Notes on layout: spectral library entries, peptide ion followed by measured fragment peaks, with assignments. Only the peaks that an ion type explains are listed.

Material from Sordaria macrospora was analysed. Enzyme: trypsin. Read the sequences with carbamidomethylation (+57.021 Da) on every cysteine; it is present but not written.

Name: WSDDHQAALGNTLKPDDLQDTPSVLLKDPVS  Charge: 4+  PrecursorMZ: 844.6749
242.185 | 0.09 (internal LK)
244.092 | 0.08 (internal QD)
244.128 | 0.07 (internal KD)
284.160 | 0.20 (y3-18)
302.171 | 0.26 (y3)
312.155 | 0.13 (internal DPV)
328.113 | 0.22 (internal PDD)
397.243 | 0.14 (internal PSVL)
417.197 | 0.14 (y4)
440.250 | 0.10 (internal KDPV)
441.197 | 0.10 (internal PDDL)
470.297 | 0.21 (internal LLKD)
510.325 | 0.11 (internal PSVLL)
545.292 | 0.44 (y5)
641.230 | 0.09 (b5)
658.378 | 0.53 (y6)
684.282 | 0.24 (internal PDDLQD)
753.451 | 0.53 (y7-18)
769.284 | 0.11 (b6)
771.456 | 0.47 (y7)
840.323 | 0.20 (b7)
870.521 | 0.13 (y8)
911.359 | 0.44 (b8)
957.557 | 0.17 (y9)
1024.448 | 0.35 (b9)
1054.614 | 1.00 (y10)
1081.457 | 0.12 (b10)
1153.035 | 0.17 (b21-17^2)
1161.552 | 0.15 (b21^2)
1195.520 | 0.11 (b11)
1296.544 | 0.16 (b12)
1391.621 | 0.12 (b13-18)
1392.607 | 0.12 (b13-17)
1409.647 | 0.58 (b13)
1537.745 | 0.22 (b14)
1864.849 | 0.34 (b17)
1960.913 | 0.10 (b18-17)
1977.924 | 0.41 (b18)
2105.953 | 0.26 (b19)
2221.017 | 0.50 (b20)
3056.496 | 0.08 (b28-18)
Certainty: very high